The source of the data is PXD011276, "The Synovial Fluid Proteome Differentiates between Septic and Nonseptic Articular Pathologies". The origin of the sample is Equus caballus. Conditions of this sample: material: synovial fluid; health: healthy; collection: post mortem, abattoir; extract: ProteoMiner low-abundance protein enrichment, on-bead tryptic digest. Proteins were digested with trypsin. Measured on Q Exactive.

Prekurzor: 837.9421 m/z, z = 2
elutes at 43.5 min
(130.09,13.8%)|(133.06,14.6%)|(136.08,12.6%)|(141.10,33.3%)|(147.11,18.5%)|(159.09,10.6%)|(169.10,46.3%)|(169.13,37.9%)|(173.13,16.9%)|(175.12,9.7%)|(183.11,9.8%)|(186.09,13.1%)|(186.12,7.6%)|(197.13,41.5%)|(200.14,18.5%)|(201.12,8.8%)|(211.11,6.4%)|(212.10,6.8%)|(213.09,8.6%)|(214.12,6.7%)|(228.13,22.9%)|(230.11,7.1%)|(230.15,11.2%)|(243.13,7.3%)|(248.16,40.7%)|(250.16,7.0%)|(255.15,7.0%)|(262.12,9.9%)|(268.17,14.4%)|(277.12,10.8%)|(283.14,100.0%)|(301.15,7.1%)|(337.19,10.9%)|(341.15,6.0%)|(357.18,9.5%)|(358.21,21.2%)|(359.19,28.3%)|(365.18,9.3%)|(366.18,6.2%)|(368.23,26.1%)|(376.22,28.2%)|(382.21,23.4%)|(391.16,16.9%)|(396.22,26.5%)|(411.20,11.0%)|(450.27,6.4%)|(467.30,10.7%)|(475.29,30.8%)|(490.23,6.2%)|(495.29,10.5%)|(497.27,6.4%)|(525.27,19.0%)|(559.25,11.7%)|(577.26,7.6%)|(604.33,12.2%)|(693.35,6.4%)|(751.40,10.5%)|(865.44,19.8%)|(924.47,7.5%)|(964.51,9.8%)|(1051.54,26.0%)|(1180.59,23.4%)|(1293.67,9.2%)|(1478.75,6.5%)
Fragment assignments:
y1: 147.11
y2: 248.16
y3: 376.22
y4: 475.29
y5: 604.33
y6: 751.40
y7: 865.44
y8: 964.51
y9: 1051.54
y10: 1180.59
y11: 1293.67
y13: 1478.75
b2: 197.13
b3: 268.17
b4: 382.21
b5: 495.29
b9: 924.47
y1-NH3: 130.09
y2-H2O: 230.15
y3-H2O: 358.21
y3-NH3: 359.19
b3-H2O: 250.16
b4-NH3: 365.18
b7-H2O: 693.35
a2: 169.13
a5: 467.30
int. PA-CO: 141.10
int. PA: 169.10
int. AN: 186.09
int. VN-CO: 186.12
int. NL-CO: 200.14
int. QT-H2O: 212.10
int. VN: 214.12
int. NL: 228.13
int. QT: 230.11
int. LE: 243.13
int. NF: 262.12
int. FE: 277.12
int. PAN: 283.14
int. SVN: 301.15
int. NLE: 357.18
int. NFE: 391.16
int. PANL: 396.22
int. VNFE: 490.23
int. PANLE: 525.27
Peptide candidates:
#1 VPANLESVNFEVQTK, 0.99
Modifications: none; Chemical formula: C74H119N19O25; Calculated monoisotopic mass: 1673.8625 Da; Precursor mass error: +4.3 ppm; Bonds covered: 13 of 14; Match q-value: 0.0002; Protein match: Complement component C6 (C6, A0A5F5PZ48); Position in protein: 252-266; Organism: Equus caballus; Neutral mass: 1673.870 Da; Order not fixed by the main ion series: V1-P2